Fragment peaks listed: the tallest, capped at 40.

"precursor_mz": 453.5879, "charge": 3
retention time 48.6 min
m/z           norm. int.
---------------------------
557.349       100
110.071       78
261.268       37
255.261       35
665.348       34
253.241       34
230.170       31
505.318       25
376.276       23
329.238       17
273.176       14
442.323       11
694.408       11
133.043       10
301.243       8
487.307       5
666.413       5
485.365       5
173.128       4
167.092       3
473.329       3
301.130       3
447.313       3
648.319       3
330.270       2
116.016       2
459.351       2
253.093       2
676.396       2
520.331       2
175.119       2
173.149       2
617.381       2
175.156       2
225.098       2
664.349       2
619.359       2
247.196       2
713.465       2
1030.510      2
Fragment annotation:
376.276 y1 +K[TMT6plex]
505.318 y2 +E
665.348 y3 +C[Carbamidomethyl]
1030.510 y6 +IDH
329.238 b1 +[TMT6plex]-V
442.323 b2 +I
557.349 b3 +D
694.408 b4 +H
487.307 y2-H2O
648.319 y3-NH3
676.396 b4-H2O
301.243 a1
666.413 a4
225.098 internal DH-CO
253.093 internal DH
110.071 imm H
133.043 imm C(cam)
230.170 cleaved tag
Proposed sequence: [TMT6plex]-VIDHC[Carbamidomethyl]EK[TMT6plex] (99%)
Mods: a TMT 6/10/11-plex tag on the N-terminus, carbamidomethylation on C5 and a TMT 6/10/11-plex tag on K7 | Chemical formula: C53[13C]8H101N13[15N]2O17S | Precursor mass error: -0.8 ppm | Bond coverage: 6 of 6 | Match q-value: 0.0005 | Protein: Trichohyalin-plectin-homology domain-containing protein (MGAL_10B032297, A0A8B6CA14) | Neutral mass: 1357.742 Da | Order not shown by the fragments: none

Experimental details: The sample was prepared from Mytilus galloprovincialis. Recorded for this sample: run type: fraction series; material: gills; mixed conditions: control, solvent control (acetone) and TDCPP 10 µg/L at 7 and 28 days; extract: high pH reversed-phase peptide fraction; fraction: fraction 3. The sample was digested using trypsin. The mass spectrometer was LTQ Orbitrap Elite.